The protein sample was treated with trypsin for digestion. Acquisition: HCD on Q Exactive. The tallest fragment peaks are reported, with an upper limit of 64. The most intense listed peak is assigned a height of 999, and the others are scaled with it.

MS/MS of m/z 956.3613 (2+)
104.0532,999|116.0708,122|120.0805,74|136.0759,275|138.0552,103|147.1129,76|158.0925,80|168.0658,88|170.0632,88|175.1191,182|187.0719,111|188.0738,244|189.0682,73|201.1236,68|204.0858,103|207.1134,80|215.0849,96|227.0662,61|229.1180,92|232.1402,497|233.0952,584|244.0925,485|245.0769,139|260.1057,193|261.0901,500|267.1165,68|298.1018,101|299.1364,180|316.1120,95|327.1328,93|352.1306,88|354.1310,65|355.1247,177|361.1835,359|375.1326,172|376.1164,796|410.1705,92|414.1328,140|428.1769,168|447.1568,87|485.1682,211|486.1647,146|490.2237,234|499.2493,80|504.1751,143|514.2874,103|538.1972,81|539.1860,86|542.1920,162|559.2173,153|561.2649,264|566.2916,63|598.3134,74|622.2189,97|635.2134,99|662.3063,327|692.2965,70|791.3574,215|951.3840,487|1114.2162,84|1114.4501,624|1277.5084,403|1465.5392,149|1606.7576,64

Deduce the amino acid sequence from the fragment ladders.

Precursor (2+) at m/z 956.3613: neutral mass 1910.708 Da.

y ions: C-terminus first, starting mass water plus a proton (19.018):
y1 175.1191: +156.1013 = R
y2 232.1402: +57.0211 = G
y3 361.1835: +129.0433 = E
y4 490.2237: +129.0402 = E
y5 561.2649: +71.0412 = A
y6 662.3063: +101.0414 = T
y7 791.3574: +129.0511 = E
y8 951.3840: +160.0266 = C(+57.02)
y9 1114.4501: +163.0661 = Y
y10 1277.5084: +163.0583 = Y
MH+ - last y ion: 634.21 = an unassigned stretch

The b ions, taken from the N-terminus, build up from a proton (1.007):
b2 261.0901: +260.0828 = tentatively E + M, order unknown
b3 376.1164: +115.0263 = D
b4 447.1568: +71.0404 = A
b5 504.1751: +57.0183 = G
b6 635.2134: +131.0383 = M

Partial sequence: [260.0828]DAGMYYC(cam)ETAEEGR.

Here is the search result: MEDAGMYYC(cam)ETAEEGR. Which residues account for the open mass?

Gap 260.0828 -> ME (260.083)
Peptide mass: 1910.712 Da (calculated).

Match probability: 99%
Explained peaks:
* 175.1191 = y1
* 232.1402 = y2
* 361.1835 = y3
* 490.2237 = y4
* 561.2649 = y5
* 662.3063 = y6
* 791.3574 = y7
* 951.3840 = y8
* 1114.4501 = y9
* 1277.5084 = y10
* 261.0901 = b2
* 376.1164 = b3
* 447.1568 = b4
* 504.1751 = b5
* 635.2134 = b6
* 158.0925 = y1-17
* 486.1647 = b5-18
* 233.0952 = a2
* 187.0719 = internal DA
* 189.0682 = internal GM
* 227.0662 = internal ED-18
* 244.0925 = internal DAG
* 245.0769 = internal ED
* 260.1057 = internal AGM
* 298.1018 = internal EDA-18
* 299.1364 = internal YY-28
* 316.1120 = internal EDA
* 327.1328 = internal YY
* 352.1306 = internal GMY
* 375.1326 = internal DAGM
* 104.0532 = imm. M
* 136.0759 = imm. Y